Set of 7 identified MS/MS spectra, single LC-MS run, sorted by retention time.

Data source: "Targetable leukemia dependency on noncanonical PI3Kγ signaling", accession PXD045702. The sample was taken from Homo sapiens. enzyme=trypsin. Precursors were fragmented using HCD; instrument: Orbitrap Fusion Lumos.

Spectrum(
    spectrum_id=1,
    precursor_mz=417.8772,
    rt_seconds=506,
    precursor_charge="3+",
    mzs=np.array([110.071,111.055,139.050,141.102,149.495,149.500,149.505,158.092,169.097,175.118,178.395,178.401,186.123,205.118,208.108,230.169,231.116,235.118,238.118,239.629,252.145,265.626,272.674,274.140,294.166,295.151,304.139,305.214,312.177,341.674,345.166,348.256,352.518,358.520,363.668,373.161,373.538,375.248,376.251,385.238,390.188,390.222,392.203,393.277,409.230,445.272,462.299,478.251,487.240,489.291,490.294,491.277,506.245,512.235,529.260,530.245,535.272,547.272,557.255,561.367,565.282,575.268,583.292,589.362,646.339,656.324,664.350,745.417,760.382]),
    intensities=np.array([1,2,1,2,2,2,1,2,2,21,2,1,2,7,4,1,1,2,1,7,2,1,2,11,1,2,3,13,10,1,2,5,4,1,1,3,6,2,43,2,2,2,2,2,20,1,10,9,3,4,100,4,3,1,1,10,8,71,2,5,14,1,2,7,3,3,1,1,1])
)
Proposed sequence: (tmtpro)-ANVSS(ph)PHR
Certainty: 0.99
Elemental formula: C43[13C]7H84N15[15N]2O18P
Ions assigned:
y1 +R: 175.12
y2 +H: 312.18
y3 +P: 409.23
y3++: 205.12
b1 +(tmtpro)-A: 376.25
b2 +N: 490.29
b3 +V: 589.36
y1-NH3: 158.09
y2-H2O: 294.17
y2-NH3: 295.15
y3-NH3: 392.20
y4-H3PO4: 478.25
y4-H3PO4++: 239.63
y5-H3PO4: 565.28
y6-H3PO4: 664.35
b5-H3PO4: 745.42
b7-H2O++: 530.25
a1: 348.26
a2: 462.30
a3: 561.37
int PH: 235.12
Imm-H: 110.07
cleaved tag: 305.21

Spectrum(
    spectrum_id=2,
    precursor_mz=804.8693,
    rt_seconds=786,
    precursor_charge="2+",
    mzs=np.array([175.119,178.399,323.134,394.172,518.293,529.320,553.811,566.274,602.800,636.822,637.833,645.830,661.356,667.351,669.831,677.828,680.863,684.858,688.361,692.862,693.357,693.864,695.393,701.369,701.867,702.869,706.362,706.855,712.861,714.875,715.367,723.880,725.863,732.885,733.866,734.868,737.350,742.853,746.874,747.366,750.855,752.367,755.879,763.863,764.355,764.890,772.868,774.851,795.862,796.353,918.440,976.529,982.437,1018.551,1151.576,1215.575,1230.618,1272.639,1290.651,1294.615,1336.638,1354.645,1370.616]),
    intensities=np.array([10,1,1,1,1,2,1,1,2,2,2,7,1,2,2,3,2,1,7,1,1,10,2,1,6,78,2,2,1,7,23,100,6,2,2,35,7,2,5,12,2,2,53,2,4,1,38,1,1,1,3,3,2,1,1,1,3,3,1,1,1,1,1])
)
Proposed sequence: (ac)-M(ox)NTAPSRPS(ph)PTRR
Certainty: 0.90
Alternative assignments: (ac)-M(ox)NTAPS(ph)RPSPTRR (0.05)
The site of the modification is ambiguous.
Elemental formula: C61H106N23O24PS
Ions assigned (best match):
y1 +R: 175.12
y4 +PTR: 529.32
y10++: 602.80
y6-H3PO4: 695.39
y9-H3PO4++: 518.29
y10-H3PO4++: 553.81
y12-H3PO4++: 661.36
b7-CH4SO: 752.37
b9-H3PO4: 982.44
b12-H3PO4: 1336.64
b12-CH4SO: 1370.62
parent-H3PO4++: 755.88
parent-CH4SO++: 772.87
parent-H2O++: 795.86
parent-NH3++: 796.35

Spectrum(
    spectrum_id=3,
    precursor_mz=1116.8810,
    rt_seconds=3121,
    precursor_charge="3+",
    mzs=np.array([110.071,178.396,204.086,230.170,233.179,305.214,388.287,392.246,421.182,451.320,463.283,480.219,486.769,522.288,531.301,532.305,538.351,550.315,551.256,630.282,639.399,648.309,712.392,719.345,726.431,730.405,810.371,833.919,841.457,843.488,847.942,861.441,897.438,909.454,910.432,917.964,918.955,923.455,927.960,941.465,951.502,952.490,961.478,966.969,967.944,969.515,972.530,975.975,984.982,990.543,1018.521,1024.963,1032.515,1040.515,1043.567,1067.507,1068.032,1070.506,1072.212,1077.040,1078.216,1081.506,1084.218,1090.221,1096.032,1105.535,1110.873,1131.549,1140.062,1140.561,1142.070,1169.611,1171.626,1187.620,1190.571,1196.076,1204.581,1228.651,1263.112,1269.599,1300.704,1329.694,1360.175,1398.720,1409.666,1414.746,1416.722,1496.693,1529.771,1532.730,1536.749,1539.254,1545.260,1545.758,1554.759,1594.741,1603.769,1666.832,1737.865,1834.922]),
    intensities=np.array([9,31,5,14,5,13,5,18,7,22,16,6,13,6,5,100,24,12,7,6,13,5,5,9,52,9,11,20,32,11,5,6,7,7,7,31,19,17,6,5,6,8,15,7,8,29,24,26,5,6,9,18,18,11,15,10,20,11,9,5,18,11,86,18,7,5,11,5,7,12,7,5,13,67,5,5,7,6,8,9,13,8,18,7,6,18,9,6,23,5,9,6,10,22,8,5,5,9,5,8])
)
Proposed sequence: (tmtpro)-SAS(ph)PTIEAQGTSPAHDNIAFQDSTSK(tmtpro)
Certainty: 0.99
Elemental formula: C127[13C]14H225N34[15N]4O53P
Ions assigned:
y1 +K(tmtpro): 451.32
y2 +S: 538.35
y3 +T: 639.40
y4 +S: 726.43
y5 +D: 841.46
y6 +Q: 969.52
y8 +AF: 1187.62
y9 +I: 1300.70
y10 +N: 1414.75
y11 +D: 1529.77
y12 +H: 1666.83
y12++: 833.92
y13 +A: 1737.87
y14 +P: 1834.92
y14++: 917.96
y15++ +S: 961.48
y17++ +GT: 1040.52
y19++ +AQ: 1140.06
y20++ +E: 1204.58
y23++ +PTI: 1360.18
b1 +(tmtpro)-S: 392.25
b2 +A: 463.28
b3 +S(ph): 630.28
b6 +PTI: 941.47
b7 +E: 1070.51
b9 +AQ: 1269.60
b15++: 910.43
b16++ +D: 967.94
b17++ +N: 1024.96
b18++ +I: 1081.51
y6-H2O: 951.50
y6-NH3: 952.49
y8-H2O: 1169.61
y14-NH3++: 909.45
y18-NH3++: 1096.03
y19-NH3++: 1131.55
y20-NH3++: 1196.08
b3-H3PO4: 532.31
b5-H3PO4: 730.41
b5-H2O: 810.37
b6-H3PO4: 843.49
b6-H2O: 923.46
b7-H3PO4: 972.53
b8-H3PO4: 1043.57
b9-H3PO4: 1171.63
b10-H3PO4: 1228.65
b11-H3PO4: 1329.69
b11-H2O: 1409.67
b12-H3PO4: 1416.72
b12-H2O: 1496.69
b13-NH3: 1594.74
b15-H3PO4++: 861.44
b16-H3PO4++: 918.96
b17-H3PO4++: 975.98
b18-H3PO4++: 1032.52
b19-H3PO4++: 1068.03
b22-H3PO4++: 1263.11
parent-H3PO4+++: 1084.22
parent-H2O+++: 1110.87
int PAHD: 421.18
int HDNI: 480.22
int PAHDNI: 648.31
Imm-H: 110.07
cleaved tag: 305.21
y19++ isotope: 1140.56

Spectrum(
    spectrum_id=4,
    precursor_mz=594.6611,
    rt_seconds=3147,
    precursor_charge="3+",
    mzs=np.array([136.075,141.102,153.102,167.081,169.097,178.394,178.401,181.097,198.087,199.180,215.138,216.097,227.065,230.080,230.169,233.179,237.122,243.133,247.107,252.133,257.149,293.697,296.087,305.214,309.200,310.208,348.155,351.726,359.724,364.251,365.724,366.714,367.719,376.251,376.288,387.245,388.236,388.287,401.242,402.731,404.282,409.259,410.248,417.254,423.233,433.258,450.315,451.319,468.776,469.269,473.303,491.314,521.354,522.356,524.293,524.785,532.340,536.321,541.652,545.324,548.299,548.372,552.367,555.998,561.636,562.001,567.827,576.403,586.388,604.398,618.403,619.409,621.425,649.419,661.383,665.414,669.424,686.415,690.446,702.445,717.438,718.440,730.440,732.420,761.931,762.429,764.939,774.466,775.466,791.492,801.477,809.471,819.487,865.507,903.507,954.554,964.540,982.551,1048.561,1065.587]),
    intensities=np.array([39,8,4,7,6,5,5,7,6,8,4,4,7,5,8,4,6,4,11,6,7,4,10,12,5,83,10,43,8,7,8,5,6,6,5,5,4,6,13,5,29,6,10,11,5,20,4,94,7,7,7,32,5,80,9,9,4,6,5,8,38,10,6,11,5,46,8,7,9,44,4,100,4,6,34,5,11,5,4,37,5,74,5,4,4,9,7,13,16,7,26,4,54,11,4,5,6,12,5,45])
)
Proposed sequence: (tmtpro)-VSLNTYT(ph)PAK(tmtpro)
Certainty: 0.99
Elemental formula: C65[13C]14H131N14[15N]4O25P
Ions assigned:
y1 +K(tmtpro): 451.32
y2 +A: 522.36
y3 +P: 619.41
y3++: 310.21
b1 +(tmtpro)-V: 404.28
b2 +S: 491.31
b3 +L: 604.40
b4 +N: 718.44
b5 +T: 819.49
b6 +Y: 982.55
y4-H3PO4: 702.45
y4-H3PO4++: 351.73
y5-H3PO4: 865.51
y5-H3PO4++: 433.26
b2-H2O: 473.30
b3-H2O: 586.39
b5-H2O: 801.48
b6-H2O: 964.54
b7-H3PO4: 1065.59
a1: 376.29
a3: 576.40
a4: 690.45
a5: 791.49
a6: 954.55
parent-H3PO4+++: 562.00
int PA-CO: 141.10
int PA: 169.10
int NT-H2O: 198.09
int NT: 216.10
Imm-Y: 136.08
cleaved tag: 305.21

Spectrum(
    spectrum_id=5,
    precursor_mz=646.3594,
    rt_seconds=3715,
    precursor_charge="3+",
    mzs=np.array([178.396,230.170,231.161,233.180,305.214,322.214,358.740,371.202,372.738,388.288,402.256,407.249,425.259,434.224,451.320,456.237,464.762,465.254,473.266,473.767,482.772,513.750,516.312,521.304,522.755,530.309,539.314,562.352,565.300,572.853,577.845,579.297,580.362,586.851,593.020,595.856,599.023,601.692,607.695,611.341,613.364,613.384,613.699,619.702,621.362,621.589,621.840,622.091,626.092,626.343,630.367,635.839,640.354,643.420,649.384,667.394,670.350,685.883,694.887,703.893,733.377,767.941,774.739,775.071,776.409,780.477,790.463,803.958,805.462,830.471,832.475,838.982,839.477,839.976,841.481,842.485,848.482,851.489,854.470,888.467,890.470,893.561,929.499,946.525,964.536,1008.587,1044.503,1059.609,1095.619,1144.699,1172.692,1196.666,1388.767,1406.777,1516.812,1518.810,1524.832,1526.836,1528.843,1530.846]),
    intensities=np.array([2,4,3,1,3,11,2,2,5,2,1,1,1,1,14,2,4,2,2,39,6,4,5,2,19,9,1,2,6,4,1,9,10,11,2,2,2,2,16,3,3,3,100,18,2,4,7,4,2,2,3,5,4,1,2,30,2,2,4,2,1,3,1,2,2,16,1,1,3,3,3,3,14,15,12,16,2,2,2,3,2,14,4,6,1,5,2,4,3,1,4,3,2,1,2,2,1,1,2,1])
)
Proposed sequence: (tmtpro)-RIS(ph)TSDILSEK(tmtpro)
Certainty: 0.99
Elemental formula: C68[13C]14H144N17[15N]4O29P
Ions assigned:
y1 +K(tmtpro): 451.32
y2 +E: 580.36
y3 +S: 667.39
y4 +L: 780.48
y5 +I: 893.56
y6 +D: 1008.59
y7 +S: 1095.62
y8 +T: 1196.67
b1++ +(tmtpro)-R: 231.16
b3++ +IS(ph): 371.20
b6 +TSD: 1044.50
b6++: 522.76
b7++ +I: 579.30
b8++ +L: 635.84
y2-H2O: 562.35
y3-H2O: 649.38
y7-H2O++: 539.31
b3-H3PO4: 643.42
b3-H3PO4++: 322.21
b4-H3PO4++: 372.74
b5-H2O++: 456.24
b6-H3PO4: 946.53
b6-H3PO4++: 473.77
b6-H2O++: 513.75
b7-H3PO4: 1059.61
b7-H3PO4++: 530.31
b8-H3PO4: 1172.69
b8-H3PO4++: 586.85
b9-H3PO4++: 630.37
b9-H2O++: 670.35
b10-H3PO4: 1388.77
b10-H3PO4++: 694.89
parent-H3PO4+++: 613.70
parent-H2O+++: 640.35
cleaved tag: 305.21

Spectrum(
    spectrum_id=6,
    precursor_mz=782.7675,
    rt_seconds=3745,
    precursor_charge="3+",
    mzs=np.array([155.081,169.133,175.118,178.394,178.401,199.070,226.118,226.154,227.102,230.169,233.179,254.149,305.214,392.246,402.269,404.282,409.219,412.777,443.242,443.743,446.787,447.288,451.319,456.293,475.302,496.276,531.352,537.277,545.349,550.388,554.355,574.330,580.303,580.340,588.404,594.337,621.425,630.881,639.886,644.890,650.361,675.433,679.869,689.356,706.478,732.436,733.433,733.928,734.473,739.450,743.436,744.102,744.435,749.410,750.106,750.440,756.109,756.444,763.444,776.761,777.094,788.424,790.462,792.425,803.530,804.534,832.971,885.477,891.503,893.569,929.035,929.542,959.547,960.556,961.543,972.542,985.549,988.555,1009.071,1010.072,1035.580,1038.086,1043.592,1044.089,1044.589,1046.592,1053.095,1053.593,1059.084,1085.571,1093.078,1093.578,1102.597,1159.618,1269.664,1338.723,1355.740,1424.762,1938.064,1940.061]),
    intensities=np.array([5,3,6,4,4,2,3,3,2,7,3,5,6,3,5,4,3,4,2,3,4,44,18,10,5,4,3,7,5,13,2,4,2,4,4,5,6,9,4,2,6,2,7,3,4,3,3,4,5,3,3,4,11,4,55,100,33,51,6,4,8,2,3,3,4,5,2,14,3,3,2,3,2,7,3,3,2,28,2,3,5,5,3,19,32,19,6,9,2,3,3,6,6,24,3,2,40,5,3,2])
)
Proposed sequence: (tmtpro)-SK(tmtpro)S(ph)PVGNPQLIQFSR
Certainty: 0.99
Elemental formula: C89[13C]14H171N24[15N]4O31P
Ions assigned:
y1 +R: 175.12
y3 +FS: 409.22
y4 +Q: 537.28
y5 +I: 650.36
y6 +L: 763.44
y7 +Q: 891.50
y8 +P: 988.56
y9 +N: 1102.60
y10 +G: 1159.62
y12 +PV: 1355.74
b1 +(tmtpro)-S: 392.25
b2++ +K(tmtpro): 412.78
b3++ +S(ph): 496.28
b5++ +PV: 594.34
b7++ +GN: 679.87
b9++ +PQ: 792.43
b12 +LIQ: 1938.06
y9-NH3: 1085.57
y12-NH3: 1338.72
y13-H3PO4: 1424.76
y14-H3PO4++: 929.04
b3-H3PO4: 893.57
b3-H3PO4++: 447.29
b5-H3PO4++: 545.35
b7-H3PO4++: 630.88
b9-H3PO4++: 743.44
parent-H3PO4+++: 750.11
parent-H2O+++: 776.76
parent-NH3+++: 777.09
int PVG: 254.15
int PQLIQ: 580.34
cleaved tag: 305.21
parent-H3PO4+++ isotope: 750.44
y14-H3PO4++ isotope: 929.54

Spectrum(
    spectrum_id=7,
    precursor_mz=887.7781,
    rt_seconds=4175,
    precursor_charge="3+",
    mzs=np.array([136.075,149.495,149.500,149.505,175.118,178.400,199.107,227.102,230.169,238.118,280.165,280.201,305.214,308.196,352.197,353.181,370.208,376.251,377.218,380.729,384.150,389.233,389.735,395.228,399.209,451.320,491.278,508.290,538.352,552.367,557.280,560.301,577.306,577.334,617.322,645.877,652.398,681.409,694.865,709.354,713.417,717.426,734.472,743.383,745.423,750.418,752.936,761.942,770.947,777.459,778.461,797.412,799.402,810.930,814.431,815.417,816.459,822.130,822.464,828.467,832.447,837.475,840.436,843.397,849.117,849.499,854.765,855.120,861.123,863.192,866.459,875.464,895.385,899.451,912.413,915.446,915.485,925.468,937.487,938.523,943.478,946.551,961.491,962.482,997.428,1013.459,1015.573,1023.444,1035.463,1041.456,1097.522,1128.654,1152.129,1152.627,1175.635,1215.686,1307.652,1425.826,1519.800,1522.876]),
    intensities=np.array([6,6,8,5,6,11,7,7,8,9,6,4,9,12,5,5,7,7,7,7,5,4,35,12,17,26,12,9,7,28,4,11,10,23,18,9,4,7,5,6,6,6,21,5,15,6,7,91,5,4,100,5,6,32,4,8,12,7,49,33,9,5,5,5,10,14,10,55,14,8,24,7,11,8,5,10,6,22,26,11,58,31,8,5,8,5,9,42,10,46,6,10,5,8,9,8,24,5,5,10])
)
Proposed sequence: (tmtpro)-ADS(ph)GPTQPPLSLS(ph)PAPETK(tmtpro)
Certainty: 0.98
Elemental formula: C98[13C]14H185N23[15N]4O42P2
Ions assigned:
y1 +K(tmtpro): 451.32
y2 +T: 552.37
y3 +E: 681.41
y4 +P: 778.46
y4++: 389.74
y5 +A: 849.50
y6 +P: 946.55
y7++ +S(ph): 557.28
y12++: 810.93
b1 +(tmtpro)-A: 376.25
b2 +D: 491.28
b7: 1041.46
y4-H2O++: 380.73
y7-H3PO4: 1015.57
y7-H3PO4++: 508.29
y8-H3PO4: 1128.65
y9-H3PO4: 1215.69
y11-H3PO4: 1425.83
y11-H3PO4++: 713.42
y12-H3PO4: 1522.88
y12-H3PO4++: 761.94
b3-H3PO4: 560.30
b4-H3PO4: 617.32
b6-H3PO4: 815.42
b6-H2O: 895.39
b7-H3PO4: 943.48
b7-H2O: 1023.44
a7: 1013.46
parent-H3PO4+++: 855.12
int PT: 199.11
int PE: 227.10
int PPL: 308.20
int PPLS: 395.23
cleaved tag: 305.21